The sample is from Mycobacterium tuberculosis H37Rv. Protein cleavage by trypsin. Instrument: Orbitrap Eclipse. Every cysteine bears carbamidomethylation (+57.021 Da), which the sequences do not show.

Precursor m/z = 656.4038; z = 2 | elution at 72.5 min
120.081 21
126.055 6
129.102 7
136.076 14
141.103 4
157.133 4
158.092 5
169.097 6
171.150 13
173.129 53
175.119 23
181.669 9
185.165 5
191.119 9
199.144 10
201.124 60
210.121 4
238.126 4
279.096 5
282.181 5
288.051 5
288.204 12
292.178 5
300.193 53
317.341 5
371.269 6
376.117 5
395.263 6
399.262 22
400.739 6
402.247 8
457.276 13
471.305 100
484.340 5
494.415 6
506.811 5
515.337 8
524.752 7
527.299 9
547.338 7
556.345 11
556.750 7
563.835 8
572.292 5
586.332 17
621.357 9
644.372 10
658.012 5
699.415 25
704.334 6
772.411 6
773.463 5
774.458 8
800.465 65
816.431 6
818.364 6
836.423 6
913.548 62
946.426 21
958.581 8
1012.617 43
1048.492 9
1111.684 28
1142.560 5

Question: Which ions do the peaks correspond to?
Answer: int(PA-CO) at 141.103; y1-NH3 at 158.092; int(PA) at 169.097; int(VV-CO) at 171.150; a2 at 173.129; y1 at 175.119; int(VV) at 199.144; b2 at 201.124; b3-H2O at 282.181; b3 at 300.193; b4 at 399.262; y7(2+) at 400.739; y8(2+) at 457.276; y4 at 471.305; y9(2+) at 506.811; y10-H2O(2+) at 547.338; y10(2+) at 556.345; y5 at 586.332; y6 at 699.415; y7 at 800.465; y8 at 913.548; y9 at 1012.617; y10 at 1111.684

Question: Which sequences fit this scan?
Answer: TVVVLTIDPAKR
Match probability: 99%

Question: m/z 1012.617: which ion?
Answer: The peak at m/z 1012.617 is the ion y9, which here means the last 9 residues (VLTIDPAKR), charge 1+.